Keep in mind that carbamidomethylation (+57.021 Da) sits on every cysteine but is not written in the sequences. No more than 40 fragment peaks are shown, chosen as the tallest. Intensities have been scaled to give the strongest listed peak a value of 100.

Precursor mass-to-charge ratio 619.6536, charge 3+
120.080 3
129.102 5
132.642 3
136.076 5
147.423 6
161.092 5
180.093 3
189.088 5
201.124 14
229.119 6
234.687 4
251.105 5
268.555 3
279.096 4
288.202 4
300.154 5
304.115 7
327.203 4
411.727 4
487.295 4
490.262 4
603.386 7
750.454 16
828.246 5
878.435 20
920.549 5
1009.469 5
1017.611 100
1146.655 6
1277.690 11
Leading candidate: TSDYIMEPGIFSQLKK, 99%
Mods: none | Mass error: -0.0 ppm | Intensity explained: 65% | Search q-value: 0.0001 | Source protein: Negative elongation factor D (LOC113496539, A0A7E5VTC6) | Protein positions: 44-59 | Species: Trichoplusia ni | Residues whose order the peaks leave open: T1-S2, Y4-I5, P8-I10, S12-K16
What each peak is: 120.080 imm(F) | 129.102 y1-H2O | 136.076 imm(Y) | 161.092 a2 | 189.088 b2 | 251.105 DY-CO internal | 279.096 DY internal | 304.115 b3 | 603.386 y5 | 750.454 y6 | 1017.611 y9 | 1146.655 y10 | 1277.690 y11

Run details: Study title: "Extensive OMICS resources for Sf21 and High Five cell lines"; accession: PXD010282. Species in the dataset: Spodoptera frugiperda and Trichoplusia ni. Sample conditions: strain: High Five; material: cells; extract: tryptic peptides, high pH reversed-phase prefractionated; method: MaxQuant Andromeda peak list, HCD FTMS. Protease: trypsin. Peaks come from MaxQuant's processed lists, in which most multiply charged fragments are given as 1+.